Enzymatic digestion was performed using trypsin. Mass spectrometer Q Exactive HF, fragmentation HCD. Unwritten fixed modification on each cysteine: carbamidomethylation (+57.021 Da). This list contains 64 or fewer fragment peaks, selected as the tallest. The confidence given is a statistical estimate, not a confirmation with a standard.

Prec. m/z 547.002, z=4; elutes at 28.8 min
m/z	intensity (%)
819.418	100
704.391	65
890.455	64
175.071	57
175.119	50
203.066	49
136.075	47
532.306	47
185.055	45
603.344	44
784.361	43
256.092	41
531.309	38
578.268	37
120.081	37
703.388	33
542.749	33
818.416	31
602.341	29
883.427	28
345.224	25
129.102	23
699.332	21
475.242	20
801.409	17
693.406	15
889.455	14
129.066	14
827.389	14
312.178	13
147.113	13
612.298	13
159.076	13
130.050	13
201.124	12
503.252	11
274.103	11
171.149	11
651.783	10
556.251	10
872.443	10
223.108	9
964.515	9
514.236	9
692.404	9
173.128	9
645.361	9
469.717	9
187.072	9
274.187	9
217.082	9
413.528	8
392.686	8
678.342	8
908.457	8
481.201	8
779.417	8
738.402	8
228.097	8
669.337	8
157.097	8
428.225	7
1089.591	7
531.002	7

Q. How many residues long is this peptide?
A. It has 19 residues.

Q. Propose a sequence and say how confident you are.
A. FGVHDIDVM[Oxidation]AGAEQSHYHR 99%

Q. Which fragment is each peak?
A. y1 175.119, y2 312.178, y3 475.242, y4 612.298, y5 699.332, y6 827.389, y8^2 514.236, y9^2 542.749, y10^2 578.268, y11^2 651.783, b5 556.251, b6 669.337, b7 784.361, b7^2 392.686, b8 883.427, y7-18^2 469.717, prec-64^4 531.002, int. HDID 481.201, Imm-F 120.081, Imm-Y 136.075